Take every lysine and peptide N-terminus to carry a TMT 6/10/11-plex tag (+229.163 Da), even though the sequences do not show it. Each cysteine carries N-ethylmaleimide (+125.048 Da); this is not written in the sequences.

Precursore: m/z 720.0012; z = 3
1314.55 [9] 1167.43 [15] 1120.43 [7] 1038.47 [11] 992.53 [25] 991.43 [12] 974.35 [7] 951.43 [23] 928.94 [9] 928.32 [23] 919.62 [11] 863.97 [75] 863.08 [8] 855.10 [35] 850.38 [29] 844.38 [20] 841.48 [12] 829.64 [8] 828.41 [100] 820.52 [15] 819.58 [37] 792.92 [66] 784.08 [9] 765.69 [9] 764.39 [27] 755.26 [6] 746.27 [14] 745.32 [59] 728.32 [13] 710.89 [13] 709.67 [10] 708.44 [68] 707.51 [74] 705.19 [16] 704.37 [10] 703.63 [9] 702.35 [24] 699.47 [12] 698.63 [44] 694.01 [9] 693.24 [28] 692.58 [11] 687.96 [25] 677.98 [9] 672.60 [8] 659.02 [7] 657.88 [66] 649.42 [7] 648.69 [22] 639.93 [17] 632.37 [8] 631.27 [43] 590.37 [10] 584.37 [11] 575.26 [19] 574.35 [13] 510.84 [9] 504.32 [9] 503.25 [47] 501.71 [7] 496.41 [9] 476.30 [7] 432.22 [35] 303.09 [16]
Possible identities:
1. MAGTMETSEM[+15.9949]VNGAAEQR [0.99]
Modified residues: oxidation on M10
Elemental formula: C82[13C]4H145N24[15N]O33S3
Backbone bonds with an ion: 12 of 17
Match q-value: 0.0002
Measured neutral mass: 2156.982 Da
Fragment assignments: y2 at 303.09 | y3 or b2 at 432.22 | b7^2+ at 476.30 | y9^2+ at 496.41 | y4 at 503.25 | y4 13C at 504.32 | y5 at 574.35 | b9-H2O^2+ at 575.26 | b9^2+ at 584.37 | b4 at 590.37 | y6 at 631.27 | y6 13C at 632.37 | b10^2+ at 657.88 | b11-H2O^2+ at 698.63 | b11^2+ at 707.51 | y7-NH3 at 728.32 | y7 at 745.32 | y7 13C at 746.27 | b12-H2O^2+ at 755.26 | b12^2+ at 764.39 | b13^2+ at 792.92 | b14-H2O^2+ at 819.58 | b14^2+ at 828.41 | y8 at 844.38 | b6 at 850.38 | b15-H2O^2+ or y16-H2O^2+ at 855.10 | y16^2+ or b15^2+ at 863.97 | b16-H2O^2+ at 919.62 | b16^2+ at 928.32 | b7 at 951.43 | y9-NH3 at 974.35 | y9 at 991.43 | b17^2+ at 992.53 | b8 at 1038.47 | y10 at 1120.43 | b9 at 1167.43 | b10 at 1314.55

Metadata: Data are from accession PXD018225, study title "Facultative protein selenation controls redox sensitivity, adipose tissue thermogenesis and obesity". The specimen is from Mus musculus. Digestion: trypsin. Run on LTQ Orbitrap Velos, fragmented with CID. MS2 resolution: low (0.5 m/z tolerance).